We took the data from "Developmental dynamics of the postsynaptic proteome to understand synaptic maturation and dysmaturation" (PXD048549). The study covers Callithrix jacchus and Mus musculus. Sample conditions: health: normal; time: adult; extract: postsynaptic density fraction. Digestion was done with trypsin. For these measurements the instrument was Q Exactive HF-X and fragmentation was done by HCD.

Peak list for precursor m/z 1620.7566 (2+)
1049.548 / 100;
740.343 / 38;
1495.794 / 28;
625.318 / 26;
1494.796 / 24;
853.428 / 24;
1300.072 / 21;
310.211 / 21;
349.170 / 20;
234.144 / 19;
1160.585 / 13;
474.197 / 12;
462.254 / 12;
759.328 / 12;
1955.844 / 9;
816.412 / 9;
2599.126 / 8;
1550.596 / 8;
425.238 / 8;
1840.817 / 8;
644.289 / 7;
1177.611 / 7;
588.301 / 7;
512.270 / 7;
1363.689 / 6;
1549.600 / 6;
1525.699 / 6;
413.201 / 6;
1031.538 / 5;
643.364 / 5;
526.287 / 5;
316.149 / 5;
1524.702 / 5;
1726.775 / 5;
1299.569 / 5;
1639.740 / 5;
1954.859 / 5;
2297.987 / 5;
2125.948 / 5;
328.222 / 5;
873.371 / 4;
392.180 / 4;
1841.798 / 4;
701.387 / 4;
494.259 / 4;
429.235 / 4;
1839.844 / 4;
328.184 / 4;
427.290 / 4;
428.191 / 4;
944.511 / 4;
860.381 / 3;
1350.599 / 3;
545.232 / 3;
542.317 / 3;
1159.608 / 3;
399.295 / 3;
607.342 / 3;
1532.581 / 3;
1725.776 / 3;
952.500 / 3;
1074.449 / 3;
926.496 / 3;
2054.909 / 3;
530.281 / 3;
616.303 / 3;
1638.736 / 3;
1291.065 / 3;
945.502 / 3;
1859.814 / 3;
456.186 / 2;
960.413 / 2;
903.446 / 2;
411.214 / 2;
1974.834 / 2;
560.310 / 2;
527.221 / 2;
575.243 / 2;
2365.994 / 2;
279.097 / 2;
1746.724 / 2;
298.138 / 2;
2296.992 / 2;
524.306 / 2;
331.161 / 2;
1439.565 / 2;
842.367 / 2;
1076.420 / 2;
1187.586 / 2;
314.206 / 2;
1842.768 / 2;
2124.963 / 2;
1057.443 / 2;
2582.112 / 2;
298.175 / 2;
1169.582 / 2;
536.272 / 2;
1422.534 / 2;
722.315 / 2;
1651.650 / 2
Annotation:
mz,ion
234.144,y2
349.170,y3
462.254,y4
625.318,y5
740.343,y6
853.428,y7
952.500,y8
1049.548,y9
1177.611,y10
1363.689,y11
1524.702,y12
1638.736,y13
1725.776,y14
1954.859,y16
2124.963,y18
2296.992,y20
1299.569,y23^2
328.222,b3
427.290,b4
542.317,b5
643.364,b6
944.511,b9
1187.586,b12
331.161,y3-18
1031.538,y9-18
1160.585,y10-17
1291.065,y23-17^2
310.211,b3-18
524.306,b5-18
926.496,b9-18
1169.582,b12-18
1859.814,b18-18
399.295,a4
279.097,int DY
298.138,int VDT-18
314.206,int TIV
316.149,int VDT
328.184,int IVD
392.180,int IDY
413.201,int VDTP
425.238,int PVID
429.235,int TIVD
474.197,int PGFGD
545.232,int PGFGDA
588.301,int PVIDY
701.387,int PVIDYI
1525.699,y12 iso1
1639.740,y13 iso1
1726.775,y14 iso1
2297.987,y20 iso1
Peptide call: LTIVDTPGFGDAVDNSNC(cm)WQPVIDYIDSK (prob. 0.99)
Theoretical neutral mass: 3239.4969 Da; Share of listed intensity explained: 64%; Bond coverage: 21 of 28; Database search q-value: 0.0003; Neutral mass: 3239.499 Da; Termini: one end was not made by the enzyme; Residues the ladder does not order: L1-I3, P7-F9, G10-D11, D14-N15, S28-K29